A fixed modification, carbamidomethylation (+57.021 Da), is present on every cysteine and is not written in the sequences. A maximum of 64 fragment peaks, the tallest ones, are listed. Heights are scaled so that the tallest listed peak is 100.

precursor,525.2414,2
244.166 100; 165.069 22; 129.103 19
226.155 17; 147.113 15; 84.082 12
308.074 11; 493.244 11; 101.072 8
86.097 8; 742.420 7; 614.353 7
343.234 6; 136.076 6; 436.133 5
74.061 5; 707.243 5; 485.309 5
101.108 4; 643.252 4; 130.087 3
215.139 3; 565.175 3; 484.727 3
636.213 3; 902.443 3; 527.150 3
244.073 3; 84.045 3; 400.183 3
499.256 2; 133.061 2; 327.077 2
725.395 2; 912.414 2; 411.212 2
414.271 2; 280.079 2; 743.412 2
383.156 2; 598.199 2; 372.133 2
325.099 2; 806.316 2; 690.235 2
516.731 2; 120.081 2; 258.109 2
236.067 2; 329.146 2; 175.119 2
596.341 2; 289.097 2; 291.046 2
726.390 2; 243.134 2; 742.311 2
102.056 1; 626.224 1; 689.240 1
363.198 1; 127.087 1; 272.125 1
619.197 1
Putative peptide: M(+15.99)CQEAAVPK, near certain
Calculated mass: 1048.4682 Da
Error: +0.1 ppm
Protein: Hemogen (HEMGN, Q9BXL5)
Protein positions: 232-240
Order taken from the database: none
Fragment assignments: 244.166 is y2, 129.103 is y1-H2O, 226.155 is y2-H2O, 147.113 is y1, 84.082 is imm K-NH3, 308.074 is b2, 493.244 is precursor-CH4SO(2+), 101.072 is imm Q, 614.353 is y6, 343.234 is y3, 436.133 is b3, 707.243 is b6, 485.309 is y5, 101.108 is imm K, 643.252 is b6-CH4SO, 130.087 is y1-NH3, 565.175 is b4, 636.213 is b5, 902.443 is y8, 244.073 is b2-CH4SO, 84.045 is imm E-H2O, 400.183 is int QEAA, 414.271 is y4, 280.079 is a2, 372.133 is b3-CH4SO, 806.316 is b7, 516.731 is precursor-NH3(2+), 258.109 is int QE, 329.146 is int QEA, 596.341 is y6-H2O, 289.097 is int CQ, 102.056 is imm E, 689.240 is b6-H2O, 363.198 is y7-NH3(2+), 272.125 is int EAA

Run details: Source species: Homo sapiens. Experimental condition: material: erythroid cells differentiated from umbilical cord blood; fraction: SCX fraction 2; method: label-free, Q Exactive. Digestion of the proteins employed trypsin. Fragmentation mode: HCD.